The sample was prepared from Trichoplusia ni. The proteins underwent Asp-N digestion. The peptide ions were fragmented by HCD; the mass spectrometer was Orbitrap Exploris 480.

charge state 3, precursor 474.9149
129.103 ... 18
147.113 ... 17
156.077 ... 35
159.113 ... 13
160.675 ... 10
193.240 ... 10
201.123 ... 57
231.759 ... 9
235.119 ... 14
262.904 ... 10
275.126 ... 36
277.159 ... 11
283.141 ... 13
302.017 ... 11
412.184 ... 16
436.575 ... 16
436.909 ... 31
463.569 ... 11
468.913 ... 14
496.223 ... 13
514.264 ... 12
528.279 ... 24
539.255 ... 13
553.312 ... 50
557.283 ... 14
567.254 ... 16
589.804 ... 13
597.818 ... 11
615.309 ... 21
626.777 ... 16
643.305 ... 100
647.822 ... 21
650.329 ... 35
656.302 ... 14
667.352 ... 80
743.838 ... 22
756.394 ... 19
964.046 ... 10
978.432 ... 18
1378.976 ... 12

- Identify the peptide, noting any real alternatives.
  DIREELNSRYK - 99%

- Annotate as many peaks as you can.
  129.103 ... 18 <y1-H2O>
147.113 ... 17 <y1>
156.077 ... 35 <unassigned>
159.113 ... 13 <unassigned>
160.675 ... 10 <unassigned>
193.240 ... 10 <unassigned>
201.123 ... 57 <a2>
231.759 ... 9 <unassigned>
235.119 ... 14 <unassigned>
262.904 ... 10 <unassigned>
275.126 ... 36 <unassigned>
277.159 ... 11 <y4(2+)>
283.141 ... 13 <unassigned>
302.017 ... 11 <unassigned>
412.184 ... 16 <unassigned>
436.575 ... 16 <y10(3+)>
436.909 ... 31 <unassigned>
463.569 ... 11 <unassigned>
468.913 ... 14 <precursor-H2O(3+)>
496.223 ... 13 <unassigned>
514.264 ... 12 <b4>
528.279 ... 24 <internal IREE>
539.255 ... 13 <unassigned>
553.312 ... 50 <y4>
557.283 ... 14 <b9(2+)>
567.254 ... 16 <unassigned>
589.804 ... 13 <unassigned>
597.818 ... 11 <y9(2+)>
615.309 ... 21 <a5>
626.777 ... 16 <unassigned>
643.305 ... 100 <b5>
647.822 ... 21 <unassigned>
650.329 ... 35 <y5-NH3>
656.302 ... 14 <unassigned>
667.352 ... 80 <y5>
743.838 ... 22 <unassigned>
756.394 ... 19 <b6>
964.046 ... 10 <unassigned>
978.432 ... 18 <unassigned>
1378.976 ... 12 <unassigned>